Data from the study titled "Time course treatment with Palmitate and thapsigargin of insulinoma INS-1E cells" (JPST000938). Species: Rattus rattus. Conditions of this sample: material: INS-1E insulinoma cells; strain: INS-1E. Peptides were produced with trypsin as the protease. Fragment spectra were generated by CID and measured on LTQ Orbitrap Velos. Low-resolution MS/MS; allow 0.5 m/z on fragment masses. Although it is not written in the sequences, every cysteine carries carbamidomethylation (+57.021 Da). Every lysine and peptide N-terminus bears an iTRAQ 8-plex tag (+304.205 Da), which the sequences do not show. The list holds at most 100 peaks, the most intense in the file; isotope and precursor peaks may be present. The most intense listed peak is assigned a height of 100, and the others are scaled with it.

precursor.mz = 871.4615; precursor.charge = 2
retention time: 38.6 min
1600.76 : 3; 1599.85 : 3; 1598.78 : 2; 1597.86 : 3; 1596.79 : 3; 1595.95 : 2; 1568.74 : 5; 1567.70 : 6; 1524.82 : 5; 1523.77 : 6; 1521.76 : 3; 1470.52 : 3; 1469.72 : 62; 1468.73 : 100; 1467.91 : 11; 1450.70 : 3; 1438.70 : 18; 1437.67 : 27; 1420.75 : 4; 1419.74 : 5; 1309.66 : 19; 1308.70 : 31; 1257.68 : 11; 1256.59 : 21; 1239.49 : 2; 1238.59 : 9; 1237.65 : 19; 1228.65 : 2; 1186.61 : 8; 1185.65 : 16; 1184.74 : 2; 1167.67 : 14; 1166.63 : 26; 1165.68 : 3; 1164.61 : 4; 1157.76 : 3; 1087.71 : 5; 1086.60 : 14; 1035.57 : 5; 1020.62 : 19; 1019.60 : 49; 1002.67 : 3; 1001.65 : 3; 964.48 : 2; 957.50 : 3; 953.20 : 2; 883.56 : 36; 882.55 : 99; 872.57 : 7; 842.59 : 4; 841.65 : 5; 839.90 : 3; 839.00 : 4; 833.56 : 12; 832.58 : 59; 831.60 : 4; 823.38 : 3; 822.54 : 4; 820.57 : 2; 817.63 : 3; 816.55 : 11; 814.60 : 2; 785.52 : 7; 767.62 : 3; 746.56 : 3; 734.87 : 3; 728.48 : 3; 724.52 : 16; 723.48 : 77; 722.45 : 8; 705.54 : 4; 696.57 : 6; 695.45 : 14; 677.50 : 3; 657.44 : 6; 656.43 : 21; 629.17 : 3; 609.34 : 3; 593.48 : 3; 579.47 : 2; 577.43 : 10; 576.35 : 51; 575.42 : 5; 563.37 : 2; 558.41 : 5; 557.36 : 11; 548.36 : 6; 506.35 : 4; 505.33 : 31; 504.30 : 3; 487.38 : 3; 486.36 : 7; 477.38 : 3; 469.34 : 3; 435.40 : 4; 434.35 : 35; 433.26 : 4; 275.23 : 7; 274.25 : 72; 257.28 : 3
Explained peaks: y2-NH3 (257.28); y2 (274.25); b1 (434.35); b1 isotope (435.40); y4-NH3 (469.34); a2 (477.38); y4 (486.36); b2 (505.33); b2 isotope (506.35); a3 (548.36); y5 (557.36); b3 (576.35); b3 isotope (577.43); y6 (656.43); y6 isotope (657.44); a4 (695.45); b4-H2O (705.54); b4 (723.48); b4 isotope (724.52); y7 (785.52); a5 (832.58); y8 (882.55); y8 isotope (883.56); b6 (957.50); y9-H2O (1001.65); y9 (1019.60); y9 isotope (1020.62); b7 (1086.60); b7 isotope (1087.71); y10 (1166.63); b8 (1185.65); b8 isotope (1186.61); a9 (1228.65); y11 (1237.65); y11 isotope (1238.59); b9 (1256.59); b9 isotope (1257.68); y12 (1308.70); y12 isotope (1309.66); b11-H2O (1450.70); b11 (1468.73); b11 isotope (1469.72)
Peptide: EAAFHPEVAPDVR
Confidence: 0.99
PTMs: only the fixed ones; Calculated mass: 1740.9102 Da; Backbone bonds with an ion: 10 of 12; Order not shown by the fragments: P10-D11, V12-R13